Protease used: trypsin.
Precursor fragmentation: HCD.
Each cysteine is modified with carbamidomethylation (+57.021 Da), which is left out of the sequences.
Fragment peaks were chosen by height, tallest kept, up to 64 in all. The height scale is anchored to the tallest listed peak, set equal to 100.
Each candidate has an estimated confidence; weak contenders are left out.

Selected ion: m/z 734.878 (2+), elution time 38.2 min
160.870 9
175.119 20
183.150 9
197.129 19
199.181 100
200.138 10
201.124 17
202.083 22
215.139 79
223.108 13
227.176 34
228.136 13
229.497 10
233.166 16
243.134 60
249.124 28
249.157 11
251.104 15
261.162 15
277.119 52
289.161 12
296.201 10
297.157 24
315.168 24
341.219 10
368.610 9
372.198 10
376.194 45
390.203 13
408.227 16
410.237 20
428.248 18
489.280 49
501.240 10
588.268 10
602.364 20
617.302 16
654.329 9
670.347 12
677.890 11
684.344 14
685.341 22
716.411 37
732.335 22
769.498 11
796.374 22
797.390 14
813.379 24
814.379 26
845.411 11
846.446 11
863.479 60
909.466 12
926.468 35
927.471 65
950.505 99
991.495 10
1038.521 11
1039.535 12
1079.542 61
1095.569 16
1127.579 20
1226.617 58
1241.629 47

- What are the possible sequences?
  ELFESFNILSNR, probability 99%

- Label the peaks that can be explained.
  175.12,y1+
289.16,y2+
376.19,y3+
489.28,y4+
602.36,y5+
716.41,y6+
863.48,y7+
950.51,y8+
1079.54,y9+
1226.62,y10+
670.35,y11++
243.13,b2+
390.20,b3+
846.45,y7-NH3+
372.20,b3-H2O+
501.24,b4-H2O+
588.27,b5-H2O+
215.14,a2+
199.18,int IL-CO
200.14,int NI-CO
201.12,int LS
202.08,int SN
227.18,int IL
228.14,int NI
233.17,int LF-CO
249.12,int FE-CO
261.16,int LF
277.12,int FE
297.16,int LSN-H2O
315.17,int LSN
341.22,int NIL
428.25,int NILS

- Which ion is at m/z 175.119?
  The ion y1+ accounts for m/z 175.119: the last residue (R), charge 1+.

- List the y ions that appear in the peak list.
  y1, y2, y3, y4, y5, y6, y7, y8, y9, y10 and y11.

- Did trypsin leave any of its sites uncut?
  No, none.

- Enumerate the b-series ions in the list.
  b2 and b3.